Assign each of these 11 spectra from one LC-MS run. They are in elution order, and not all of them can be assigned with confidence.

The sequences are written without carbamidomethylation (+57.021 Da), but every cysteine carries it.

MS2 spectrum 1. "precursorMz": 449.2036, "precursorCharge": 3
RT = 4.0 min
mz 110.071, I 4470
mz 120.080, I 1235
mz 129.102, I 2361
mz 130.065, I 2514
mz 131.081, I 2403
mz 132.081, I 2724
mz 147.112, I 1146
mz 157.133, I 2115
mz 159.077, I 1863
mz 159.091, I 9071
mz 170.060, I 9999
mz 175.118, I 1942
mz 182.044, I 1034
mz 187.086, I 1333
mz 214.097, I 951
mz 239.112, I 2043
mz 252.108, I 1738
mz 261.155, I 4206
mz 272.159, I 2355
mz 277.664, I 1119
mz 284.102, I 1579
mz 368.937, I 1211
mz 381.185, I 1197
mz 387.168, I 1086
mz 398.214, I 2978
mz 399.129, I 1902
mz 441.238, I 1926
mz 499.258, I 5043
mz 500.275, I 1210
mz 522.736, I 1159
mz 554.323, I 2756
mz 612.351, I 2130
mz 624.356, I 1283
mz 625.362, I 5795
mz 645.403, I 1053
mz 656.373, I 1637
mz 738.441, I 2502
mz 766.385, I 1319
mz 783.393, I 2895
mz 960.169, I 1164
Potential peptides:
1) WNDM(ox)GNITHNK (confidence 99%)
PTMs: oxidation on M4
Explained intensity: 40%
Measured neutral mass: 1344.589 Da
Order not shown by the fragments: W1-N6
Peak identities:
147.11	y1
261.16	y2
131.08	y2++
398.21	y3
499.26	y4
612.35	y5
129.10	y1-H2O
381.19	y3-NH3
766.39	y7-NH3
284.10	b2-NH3
399.13	b3-NH3
110.07	imm(H)
159.09	imm(W)

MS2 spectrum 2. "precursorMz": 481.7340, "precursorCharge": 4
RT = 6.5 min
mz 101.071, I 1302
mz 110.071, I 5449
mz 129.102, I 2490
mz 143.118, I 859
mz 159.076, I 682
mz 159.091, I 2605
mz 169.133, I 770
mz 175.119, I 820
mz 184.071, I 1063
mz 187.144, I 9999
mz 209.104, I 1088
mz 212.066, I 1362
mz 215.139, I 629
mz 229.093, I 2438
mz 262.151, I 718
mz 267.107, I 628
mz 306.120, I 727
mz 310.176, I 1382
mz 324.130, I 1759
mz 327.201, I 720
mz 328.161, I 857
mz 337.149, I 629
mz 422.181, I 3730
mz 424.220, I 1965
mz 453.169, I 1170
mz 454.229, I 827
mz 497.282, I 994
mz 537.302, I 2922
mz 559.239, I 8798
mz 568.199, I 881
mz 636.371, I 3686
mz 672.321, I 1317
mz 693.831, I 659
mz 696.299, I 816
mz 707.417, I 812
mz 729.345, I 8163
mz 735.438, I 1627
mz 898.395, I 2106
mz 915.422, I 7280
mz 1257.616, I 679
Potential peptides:
1) TLDAHEDKVWGLHCSR (confidence 99%)
PTMs: only the fixed ones
Explained intensity: 66%
Measured neutral mass: 1922.907 Da
Order not shown by the fragments: T1-L2, D3-H5, D7-V9
Peak identities:
175.12	y1
262.15	y2
422.18	y3
559.24	y4
672.32	y5
729.35	y6
915.42	y7
1257.62	y10
693.83	y11++
215.14	b2
898.40	y7-NH3
187.14	a2
209.10	int. AH
267.11	int. HE
324.13	int. DAH
453.17	int. DAHE
110.07	imm(H)
159.09	imm(W)

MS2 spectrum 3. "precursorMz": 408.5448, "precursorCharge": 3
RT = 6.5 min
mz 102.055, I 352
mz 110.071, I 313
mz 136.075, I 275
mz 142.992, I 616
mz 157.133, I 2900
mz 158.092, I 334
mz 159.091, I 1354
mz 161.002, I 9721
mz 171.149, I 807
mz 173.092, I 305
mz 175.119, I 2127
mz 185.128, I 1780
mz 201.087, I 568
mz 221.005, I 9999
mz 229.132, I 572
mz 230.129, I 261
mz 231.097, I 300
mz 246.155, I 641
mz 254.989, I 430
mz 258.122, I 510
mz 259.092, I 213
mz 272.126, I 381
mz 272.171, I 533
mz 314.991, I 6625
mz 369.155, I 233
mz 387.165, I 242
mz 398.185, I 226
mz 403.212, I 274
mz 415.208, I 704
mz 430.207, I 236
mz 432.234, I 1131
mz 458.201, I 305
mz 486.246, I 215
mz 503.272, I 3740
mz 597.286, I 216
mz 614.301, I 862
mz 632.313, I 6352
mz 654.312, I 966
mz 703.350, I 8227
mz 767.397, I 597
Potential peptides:
1) VVEELGGHMPR (confidence 90%)
PTMs: none
Explained intensity: 10%
Measured neutral mass: 1222.613 Da
Order not shown by the fragments: V1-E4, G7-H8
Peak identities:
175.12	y1
272.17	y2
403.21	y3
597.29	y5
654.31	y6
767.40	y7
158.09	y1-NH3
171.15	a2
102.06	imm(E)
110.07	imm(H)

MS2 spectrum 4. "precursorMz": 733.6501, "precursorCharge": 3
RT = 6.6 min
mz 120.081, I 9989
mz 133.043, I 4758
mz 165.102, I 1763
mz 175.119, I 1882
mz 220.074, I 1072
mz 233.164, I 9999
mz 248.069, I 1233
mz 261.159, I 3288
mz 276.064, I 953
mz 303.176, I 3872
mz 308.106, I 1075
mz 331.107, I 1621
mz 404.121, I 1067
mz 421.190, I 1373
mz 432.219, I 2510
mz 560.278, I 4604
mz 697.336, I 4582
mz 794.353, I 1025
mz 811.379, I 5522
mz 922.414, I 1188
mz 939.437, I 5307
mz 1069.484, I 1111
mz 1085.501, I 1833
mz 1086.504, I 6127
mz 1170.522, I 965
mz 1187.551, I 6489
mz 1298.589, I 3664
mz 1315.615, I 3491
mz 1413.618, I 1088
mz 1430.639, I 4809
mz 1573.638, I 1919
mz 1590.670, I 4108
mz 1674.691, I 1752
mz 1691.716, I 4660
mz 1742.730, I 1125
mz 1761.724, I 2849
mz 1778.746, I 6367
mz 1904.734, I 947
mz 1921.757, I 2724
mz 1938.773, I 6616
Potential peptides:
1) LFCSTCDQTFQNHQEQR (confidence 99%)
PTMs: only the fixed ones
Explained intensity: 94%
Measured neutral mass: 2197.928 Da
Order not shown by the fragments: L1-F2
Peak identities:
175.12	y1
303.18	y2
432.22	y3
560.28	y4
697.34	y5
811.38	y6
939.44	y7
1086.50	y8
1187.55	y9
1315.62	y10
1430.64	y11
1590.67	y12
1691.72	y13
1778.75	y14
1938.77	y15
261.16	b2
421.19	b3
794.35	y6-NH3
922.41	y7-NH3
1069.48	y8-NH3
1170.52	y9-NH3
1298.59	y10-NH3
1413.62	y11-NH3
1573.64	y12-NH3
1674.69	y13-NH3
1761.72	y14-NH3
1921.76	y15-NH3
233.16	a2
220.07	int. CS-CO
248.07	int. CS
276.06	int. CD
308.11	int. FC
404.12	int. CDQ
120.08	imm(F)
133.04	imm(C(cam))

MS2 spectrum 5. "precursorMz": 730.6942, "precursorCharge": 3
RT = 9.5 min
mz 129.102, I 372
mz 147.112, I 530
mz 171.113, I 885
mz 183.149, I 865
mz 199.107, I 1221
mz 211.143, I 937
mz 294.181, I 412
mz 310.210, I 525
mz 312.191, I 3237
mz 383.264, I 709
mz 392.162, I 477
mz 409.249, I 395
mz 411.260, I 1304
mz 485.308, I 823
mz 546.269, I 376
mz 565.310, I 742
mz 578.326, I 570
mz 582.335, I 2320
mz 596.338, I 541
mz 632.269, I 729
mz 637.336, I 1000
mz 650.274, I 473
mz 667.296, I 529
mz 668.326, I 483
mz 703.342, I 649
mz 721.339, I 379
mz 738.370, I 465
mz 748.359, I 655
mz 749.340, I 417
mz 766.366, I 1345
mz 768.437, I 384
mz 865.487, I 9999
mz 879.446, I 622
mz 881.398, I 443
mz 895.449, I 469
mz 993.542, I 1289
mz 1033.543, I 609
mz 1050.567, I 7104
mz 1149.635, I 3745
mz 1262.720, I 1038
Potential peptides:
1) LLHAGSGADTGDTVNIGDVSYK (confidence 60%)
Measured neutral mass: 2189.061 Da
Peak identities:
147.11	y1
199.11	y3++
668.33	y6
895.45	y8
129.10	y1-H2O

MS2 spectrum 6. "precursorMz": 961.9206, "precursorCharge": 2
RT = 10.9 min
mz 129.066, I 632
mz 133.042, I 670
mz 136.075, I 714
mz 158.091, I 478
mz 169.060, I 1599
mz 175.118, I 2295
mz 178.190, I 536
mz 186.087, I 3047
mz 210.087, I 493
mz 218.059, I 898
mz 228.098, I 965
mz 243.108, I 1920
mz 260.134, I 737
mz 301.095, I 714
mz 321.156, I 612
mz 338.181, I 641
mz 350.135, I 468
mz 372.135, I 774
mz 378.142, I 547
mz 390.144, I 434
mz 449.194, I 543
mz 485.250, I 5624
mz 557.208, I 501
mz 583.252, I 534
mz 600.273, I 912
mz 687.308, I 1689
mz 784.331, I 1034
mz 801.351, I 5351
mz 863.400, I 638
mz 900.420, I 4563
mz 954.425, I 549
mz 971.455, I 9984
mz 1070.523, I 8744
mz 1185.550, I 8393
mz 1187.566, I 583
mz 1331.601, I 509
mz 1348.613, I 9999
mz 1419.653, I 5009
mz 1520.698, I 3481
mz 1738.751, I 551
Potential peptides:
1) GQGCTAYDVAVNSDFYR (confidence 99%)
PTMs: only the fixed ones
Explained intensity: 91%
Measured neutral mass: 1921.827 Da
Order not shown by the fragments: G1-Q2
Peak identities:
175.12	y1
338.18	y2
485.25	y3
600.27	y4
687.31	y5
801.35	y6
900.42	y7
971.46	y8
1070.52	y9
1185.55	y10
1348.61	y11
1419.65	y12
1520.70	y13
186.09	b2
243.11	b3
321.16	y2-NH3
583.25	y4-NH3
784.33	y6-NH3
954.43	y8-NH3
169.06	b2-NH3
557.21	b6-H2O
158.09	a2
218.06	int. GC
350.14	int. AYD
390.14	int. GCTA
133.04	imm(C(cam))
136.08	imm(Y)

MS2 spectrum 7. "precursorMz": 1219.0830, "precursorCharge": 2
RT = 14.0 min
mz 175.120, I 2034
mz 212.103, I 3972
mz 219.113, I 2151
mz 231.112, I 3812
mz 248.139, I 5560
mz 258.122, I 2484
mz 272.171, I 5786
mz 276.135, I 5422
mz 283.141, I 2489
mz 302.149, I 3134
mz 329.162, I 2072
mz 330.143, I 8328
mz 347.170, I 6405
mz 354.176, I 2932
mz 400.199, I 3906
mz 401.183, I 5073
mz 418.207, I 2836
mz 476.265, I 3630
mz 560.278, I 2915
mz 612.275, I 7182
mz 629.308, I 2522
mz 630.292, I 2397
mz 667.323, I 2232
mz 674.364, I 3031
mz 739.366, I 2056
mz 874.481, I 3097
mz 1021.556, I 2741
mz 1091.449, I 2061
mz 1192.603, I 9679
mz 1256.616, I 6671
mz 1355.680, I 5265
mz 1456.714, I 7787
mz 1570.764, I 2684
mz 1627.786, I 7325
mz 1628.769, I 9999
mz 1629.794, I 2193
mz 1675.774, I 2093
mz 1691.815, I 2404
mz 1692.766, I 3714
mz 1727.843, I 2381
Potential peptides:
1) QFAAQTVGNTYGNFSLATM(ox)FPR (confidence 90%)
PTMs: oxidation on M19
Explained intensity: 59%
Measured neutral mass: 2436.151 Da
Order not shown by the fragments: Q1-F2, Q5-V7, G8-Y11, G12-A17, T18-F20
Peak identities:
175.12	y1
272.17	y2
667.32	y5
1256.62	y11
1691.82	y15
276.14	b2
347.17	b3
418.21	b4
674.36	y6-CH4SO
874.48	y8-CH4SO
1355.68	y12-CH4SO
1456.71	y13-CH4SO
1570.76	y14-CH4SO
1627.79	y15-CH4SO
258.12	b2-H2O
329.16	b3-H2O
330.14	b3-NH3
400.20	b4-H2O
401.18	b4-NH3
629.31	b6-H2O
630.29	b6-NH3
248.14	a2
219.11	int. FA

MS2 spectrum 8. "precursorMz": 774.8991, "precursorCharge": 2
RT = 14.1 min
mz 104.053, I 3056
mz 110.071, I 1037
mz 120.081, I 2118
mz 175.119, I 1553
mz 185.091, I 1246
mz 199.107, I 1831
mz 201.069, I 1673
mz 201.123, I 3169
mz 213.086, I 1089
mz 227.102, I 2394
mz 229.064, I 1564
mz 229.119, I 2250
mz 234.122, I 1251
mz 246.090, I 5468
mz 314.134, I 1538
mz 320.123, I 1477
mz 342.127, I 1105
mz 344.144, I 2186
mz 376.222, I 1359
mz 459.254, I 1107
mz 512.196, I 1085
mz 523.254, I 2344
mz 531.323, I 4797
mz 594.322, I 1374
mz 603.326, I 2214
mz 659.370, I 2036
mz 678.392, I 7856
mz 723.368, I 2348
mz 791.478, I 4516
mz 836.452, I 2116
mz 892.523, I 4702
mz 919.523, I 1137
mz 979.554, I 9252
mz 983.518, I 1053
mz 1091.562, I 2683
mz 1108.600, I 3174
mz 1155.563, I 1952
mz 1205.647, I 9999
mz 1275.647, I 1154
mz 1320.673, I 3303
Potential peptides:
1) VEDPESTLFGSVIR (confidence 99%)
PTMs: none
Explained intensity: 69%
Measured neutral mass: 1547.784 Da
Order not shown by the fragments: V1-E2, G10-I13
Peak identities:
175.12	y1
531.32	y5
678.39	y6
791.48	y7
892.52	y8
979.55	y9
1108.60	y10
1205.65	y11
603.33	y11++
1320.67	y12
229.12	b2
344.14	b3
1091.56	y10-NH3
594.32	y11-H2O++
201.12	a2
185.09	int. DP-CO
199.11	int. PE-CO
213.09	int. DP
227.10	int. PE
314.13	int. PES
342.13	int. EDP
120.08	imm(F)

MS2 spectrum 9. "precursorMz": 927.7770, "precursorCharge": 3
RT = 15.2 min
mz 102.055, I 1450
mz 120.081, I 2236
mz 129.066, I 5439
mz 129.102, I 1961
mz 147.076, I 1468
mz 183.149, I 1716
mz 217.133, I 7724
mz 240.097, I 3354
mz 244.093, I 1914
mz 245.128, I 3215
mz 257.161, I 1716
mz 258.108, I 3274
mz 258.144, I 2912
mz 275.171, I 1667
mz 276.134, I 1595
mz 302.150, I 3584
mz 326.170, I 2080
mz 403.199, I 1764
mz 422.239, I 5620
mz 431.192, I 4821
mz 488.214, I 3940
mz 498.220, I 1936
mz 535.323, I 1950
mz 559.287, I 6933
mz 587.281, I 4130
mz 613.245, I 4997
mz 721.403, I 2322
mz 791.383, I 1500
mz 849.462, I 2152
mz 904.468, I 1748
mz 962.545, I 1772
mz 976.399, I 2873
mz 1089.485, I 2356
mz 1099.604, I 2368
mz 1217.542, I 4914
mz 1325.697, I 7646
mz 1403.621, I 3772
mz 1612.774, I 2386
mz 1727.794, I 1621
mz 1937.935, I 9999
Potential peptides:
1) EQPFGEGVPLDGDDPEHIQWIFQK (confidence 99%)
PTMs: none
Explained intensity: 75%
Measured neutral mass: 2780.309 Da
Order not shown by the fragments: E1-Q2, P3-V8, P9-L10, G12-D14, P15-E16, Q23-K24
Peak identities:
275.17	y2
422.24	y3
535.32	y4
721.40	y5
849.46	y6
962.55	y7
1099.60	y8
1325.70	y10
1612.77	y13
1727.79	y14
1937.94	y16
258.11	b2
129.10	y1-H2O
257.16	y2-H2O
258.14	y2-NH3
240.10	b2-H2O
102.06	a1
217.13	int. PF-CO
244.09	int. GEG
245.13	int. PF
276.13	int. FQ
302.15	int. PFG
326.17	int. PLD
431.19	int. PFGE
488.21	int. PFGEG
498.22	int. PLDGD
587.28	int. PFGEGV
613.25	int. PLDGDD
791.38	int. PEHIQW
120.08	imm(F)

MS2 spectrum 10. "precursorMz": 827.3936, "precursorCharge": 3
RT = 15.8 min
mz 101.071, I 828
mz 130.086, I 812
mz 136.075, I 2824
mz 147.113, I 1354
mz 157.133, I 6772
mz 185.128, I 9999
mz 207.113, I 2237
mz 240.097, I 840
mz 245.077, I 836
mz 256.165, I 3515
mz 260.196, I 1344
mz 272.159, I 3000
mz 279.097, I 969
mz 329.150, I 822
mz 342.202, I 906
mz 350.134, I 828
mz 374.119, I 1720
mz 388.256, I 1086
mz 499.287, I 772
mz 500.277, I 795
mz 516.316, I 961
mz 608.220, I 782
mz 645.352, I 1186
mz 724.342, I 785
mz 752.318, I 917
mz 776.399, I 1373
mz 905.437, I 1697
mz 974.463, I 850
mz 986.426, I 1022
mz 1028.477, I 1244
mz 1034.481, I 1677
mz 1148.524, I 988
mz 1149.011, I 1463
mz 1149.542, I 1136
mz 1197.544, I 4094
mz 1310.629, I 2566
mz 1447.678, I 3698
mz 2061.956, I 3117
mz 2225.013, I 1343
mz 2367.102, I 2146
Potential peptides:
1) IAAYDEEIQHLYEEMEQQIK (confidence 99%)
PTMs: none
Explained intensity: 79%
Measured neutral mass: 2479.159 Da
Order not shown by the fragments: D5-I8
Peak identities:
147.11	y1
260.20	y2
388.26	y3
516.32	y4
645.35	y5
776.40	y6
1034.48	y8
1197.54	y9
1310.63	y10
1447.68	y11
724.34	y11++
2061.96	y16
2225.01	y17
1148.52	y18++
2367.10	y19
185.13	b2
256.17	b3
905.44	b8
130.09	y1-NH3
499.29	y4-NH3
157.13	a2
245.08	int. DE
279.10	int. YD
350.13	int. AYD
374.12	int. DEE
101.07	imm(Q)
136.08	imm(Y)

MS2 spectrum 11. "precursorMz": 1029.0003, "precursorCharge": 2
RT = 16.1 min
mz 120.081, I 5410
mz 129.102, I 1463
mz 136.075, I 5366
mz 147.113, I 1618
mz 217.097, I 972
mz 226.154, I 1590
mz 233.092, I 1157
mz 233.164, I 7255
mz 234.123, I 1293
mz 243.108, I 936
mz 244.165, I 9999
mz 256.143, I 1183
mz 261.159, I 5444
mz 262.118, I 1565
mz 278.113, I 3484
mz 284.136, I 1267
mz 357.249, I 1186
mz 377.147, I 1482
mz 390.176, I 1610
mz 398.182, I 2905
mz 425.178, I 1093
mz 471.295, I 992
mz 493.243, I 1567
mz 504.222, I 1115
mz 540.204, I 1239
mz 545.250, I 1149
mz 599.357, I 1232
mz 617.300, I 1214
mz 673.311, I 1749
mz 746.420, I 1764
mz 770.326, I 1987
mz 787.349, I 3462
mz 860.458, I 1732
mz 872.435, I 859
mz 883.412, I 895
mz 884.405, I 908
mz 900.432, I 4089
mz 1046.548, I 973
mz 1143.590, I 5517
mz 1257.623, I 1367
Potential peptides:
1) FLYNFDNPWNFQNIPK (confidence 99%)
PTMs: none
Explained intensity: 85%
Measured neutral mass: 2055.986 Da
Order not shown by the fragments: F1-L2, Y3-D6
Peak identities:
147.11	y1
244.17	y2
357.25	y3
471.30	y4
599.36	y5
746.42	y6
860.46	y7
1046.55	y8
1143.59	y9
1257.62	y10
261.16	b2
129.10	y1-H2O
226.15	y2-H2O
233.16	a2
234.12	int. NF-CO
243.11	int. QN
256.14	int. PW-CO
262.12	int. NF
278.11	int. YN
284.14	int. PW
377.15	int. NFD
390.18	int. NFQ
398.18	int. NPW
425.18	int. YNF
504.22	int. NFQN
540.20	int. YNFD
545.25	int. PWNF
673.31	int. PWNFQ
787.35	int. PWNFQN
120.08	imm(F)
136.08	imm(Y)

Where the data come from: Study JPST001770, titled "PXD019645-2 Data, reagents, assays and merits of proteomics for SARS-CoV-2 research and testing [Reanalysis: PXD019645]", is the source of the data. The peptides result from digestion with trypsin. Run on Orbitrap Fusion Lumos.